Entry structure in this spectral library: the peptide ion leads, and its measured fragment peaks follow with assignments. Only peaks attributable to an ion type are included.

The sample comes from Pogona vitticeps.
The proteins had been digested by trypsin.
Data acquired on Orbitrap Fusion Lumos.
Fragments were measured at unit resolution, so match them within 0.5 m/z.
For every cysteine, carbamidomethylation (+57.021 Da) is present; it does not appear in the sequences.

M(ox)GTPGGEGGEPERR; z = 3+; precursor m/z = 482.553
205.13 = 12 <b2>, 306.11 = 5 <b3>, 380.99 = 22 <b9^2+ or y11^3+>, 400.90 = 6 <y7^2+>, 522.45 = 13 <y10^2+>
539.37 = 5 <y4-H2O>, 557.26 = 7 <y4>, 570.97 = 100 <y11^2+>, 621.56 = 11 <y12^2+>, 649.98 = 12 <y13^2+>
Conf.: very strong, 99%